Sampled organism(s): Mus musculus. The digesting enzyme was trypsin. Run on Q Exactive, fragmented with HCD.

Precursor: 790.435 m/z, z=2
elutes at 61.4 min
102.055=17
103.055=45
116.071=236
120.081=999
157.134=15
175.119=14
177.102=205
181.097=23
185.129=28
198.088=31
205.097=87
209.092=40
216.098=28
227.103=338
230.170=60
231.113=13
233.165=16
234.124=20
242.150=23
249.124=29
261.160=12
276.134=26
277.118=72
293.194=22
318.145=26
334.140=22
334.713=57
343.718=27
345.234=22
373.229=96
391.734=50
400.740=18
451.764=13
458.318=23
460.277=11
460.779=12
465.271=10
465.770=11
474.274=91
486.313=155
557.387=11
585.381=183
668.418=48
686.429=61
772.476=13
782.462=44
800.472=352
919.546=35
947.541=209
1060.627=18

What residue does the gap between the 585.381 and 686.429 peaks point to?
The observed gap, 101.048, agrees with the residue mass of threonine (T), 101.048.

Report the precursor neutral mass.
1578.855 Da, the result of (m/z minus 1.00728) times 2.

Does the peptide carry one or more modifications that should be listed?
Yes, this peptide has a TMT 6/10/11-plex tag on the N-terminus and methylation on E1.

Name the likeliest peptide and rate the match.
[TMT6plex]-E[Methyl]IVTNFLAGFEP (90%)

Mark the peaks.
120.08 → imm(F)
800.47 → b5
227.10 → y2-18
116.07 → y1
947.54 → b6
177.10 → int GF-28
585.38 → b3
486.31 → b2
373.23 → b1
205.10 → int GF
277.12 → int FE
686.43 → b4
230.17 → intact tag
668.42 → b4-18
782.46 → b5-18
919.55 → a6
198.09 → int TN-18
249.12 → int FE-28
185.13 → int LA
216.10 → int TN
276.13 → int AGF
458.32 → a2
242.15 → int LAG
345.23 → a1
334.14 → int GFE
1060.63 → b7
102.06 → imm(E)
233.17 → int FL-28
157.13 → int LA-28
772.48 → a5
261.16 → int FL
557.39 → a3

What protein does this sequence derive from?
ATP synthase F(1) complex subunit alpha, mitochondrial (Atp5f1a, Q03265), residues 542 to 553.

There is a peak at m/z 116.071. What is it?
The ion y1 gives the peak at m/z 116.071; it corresponds to the last residue (P), charge 1+.